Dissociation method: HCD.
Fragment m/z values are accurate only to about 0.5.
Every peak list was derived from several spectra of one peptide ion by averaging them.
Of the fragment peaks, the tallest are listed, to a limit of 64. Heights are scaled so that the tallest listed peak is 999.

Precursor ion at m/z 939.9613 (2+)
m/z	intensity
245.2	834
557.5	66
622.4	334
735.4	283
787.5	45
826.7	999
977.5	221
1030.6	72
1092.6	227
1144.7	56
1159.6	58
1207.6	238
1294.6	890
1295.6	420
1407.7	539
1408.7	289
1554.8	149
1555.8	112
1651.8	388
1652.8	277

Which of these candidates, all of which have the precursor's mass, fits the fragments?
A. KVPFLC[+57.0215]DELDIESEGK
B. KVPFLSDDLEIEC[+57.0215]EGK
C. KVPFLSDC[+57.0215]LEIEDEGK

It's B: KVPFLSDDLEIEC[+57.0215]EGK.

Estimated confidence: 85%
Alternatives: KVPFISDDLEIEC[+57.0215]EGK, probability 10%
Ions assigned under the best match:
y14++ 826.7
y11 1294.6
y12 1407.7
y11 13C 1295.6
y14 1651.8
y5 622.4
y12 13C 1408.7
y6 735.4
y14 13C 1652.8
y10 1207.6
y9 1092.6
y8 977.5
y13 1554.8
y13 13C 1555.8
a5 557.5
b10 1144.7
b7 787.5